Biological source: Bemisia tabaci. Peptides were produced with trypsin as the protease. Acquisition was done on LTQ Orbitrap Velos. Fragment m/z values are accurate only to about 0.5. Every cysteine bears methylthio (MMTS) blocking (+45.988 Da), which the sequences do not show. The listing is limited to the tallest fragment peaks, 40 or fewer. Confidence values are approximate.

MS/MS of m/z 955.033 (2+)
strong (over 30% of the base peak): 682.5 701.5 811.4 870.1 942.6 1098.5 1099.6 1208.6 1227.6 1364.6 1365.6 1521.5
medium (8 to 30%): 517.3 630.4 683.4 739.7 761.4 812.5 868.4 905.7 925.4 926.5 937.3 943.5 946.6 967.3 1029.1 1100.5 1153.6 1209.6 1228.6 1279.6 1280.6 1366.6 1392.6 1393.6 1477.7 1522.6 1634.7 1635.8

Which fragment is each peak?
630.4 = y5; 701.5 = y6 +A; 942.6 = y8 +QL; 1098.5 = y10 +GV; 1227.6 = y11 +E; 1364.6 = y12 +H; 1477.7 = y13 +I; 739.7 = y13^2; 870.1 = y15^2 +NF; 905.7 = y16^2 +A; 811.4 = b7; 868.4 = b8 +G; 967.3 = b9 +V; 1208.6 = b11 +QL; 1279.6 = b12 +A; 1392.6 = b13 +L; 1521.5 = b14 +E; 761.4 = b14^2; 1634.7 = b15 +I; 925.4 = y8-NH3; 517.3 = y4 or a5; 682.5 = b6 or y12^2; 812.5 = b7 iso1; 943.5 = y8 iso1; 1099.6 = y10 iso1; 1209.6 = b11 iso1; 1228.6 = y11 iso1; 1280.6 = b12 iso1; 1365.6 = y12 iso1; 1393.6 = b13 iso1; 1522.6 = b14 iso1; 1635.8 = b15 iso1

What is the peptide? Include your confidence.
VANFIHEGVQLALEIQK
Estimated confidence: very strong